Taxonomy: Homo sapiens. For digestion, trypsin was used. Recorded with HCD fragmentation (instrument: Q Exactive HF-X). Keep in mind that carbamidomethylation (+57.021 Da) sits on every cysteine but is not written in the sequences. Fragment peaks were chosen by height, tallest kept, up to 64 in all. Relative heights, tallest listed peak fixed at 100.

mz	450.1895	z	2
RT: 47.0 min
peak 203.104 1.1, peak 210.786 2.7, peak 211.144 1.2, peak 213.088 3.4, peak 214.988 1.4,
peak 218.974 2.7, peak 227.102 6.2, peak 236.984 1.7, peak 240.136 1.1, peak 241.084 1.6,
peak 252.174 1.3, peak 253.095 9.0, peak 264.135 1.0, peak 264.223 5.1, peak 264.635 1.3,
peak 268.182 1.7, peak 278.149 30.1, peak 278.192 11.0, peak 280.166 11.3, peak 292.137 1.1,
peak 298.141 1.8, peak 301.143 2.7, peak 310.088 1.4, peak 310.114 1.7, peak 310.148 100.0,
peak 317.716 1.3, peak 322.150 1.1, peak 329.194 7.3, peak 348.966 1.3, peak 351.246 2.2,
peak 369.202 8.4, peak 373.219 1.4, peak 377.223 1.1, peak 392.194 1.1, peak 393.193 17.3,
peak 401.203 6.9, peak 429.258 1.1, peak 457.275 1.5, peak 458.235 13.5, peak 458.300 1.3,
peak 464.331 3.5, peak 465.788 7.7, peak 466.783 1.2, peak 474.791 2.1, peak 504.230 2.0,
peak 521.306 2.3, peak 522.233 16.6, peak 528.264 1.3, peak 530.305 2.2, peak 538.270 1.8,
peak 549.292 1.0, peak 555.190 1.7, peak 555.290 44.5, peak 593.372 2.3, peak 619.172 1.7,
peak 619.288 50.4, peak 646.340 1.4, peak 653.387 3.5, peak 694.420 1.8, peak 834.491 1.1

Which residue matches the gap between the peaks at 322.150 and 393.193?
Here the gap is 71.043, a match for alanine (A) with its residue mass of 71.037.

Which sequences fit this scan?
S(+79.97)LPEAM(+15.99)R
Confidence: 95%
Other candidates: none

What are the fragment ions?
| m/z | ion |
|---|---|
| 322.150 | y2+ |
| 393.193 | y3+ |
| 522.233 | y4+ |
| 619.288 | y5+ |
| 310.148 | y5++ |
| 329.194 | y3-CH4SO+ |
| 458.235 | y4-CH4SO+ |
| 504.230 | y4-H2O+ |
| 555.290 | y5-CH4SO+ |
| 278.149 | y5-CH4SO++ |
| 301.143 | y5-H2O++ |
| 280.166 | b3-H3PO4+ |
| 253.095 | a2+ |
| 401.203 | parent-H3PO4++ |
| 211.144 | int(LP) |
| 227.102 | int(PE) |
| 298.141 | int(PEA) |

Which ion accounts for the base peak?
The peak at m/z 310.148 comes from y5++, that is, the last 5 residues (PEAMR), charge 2+.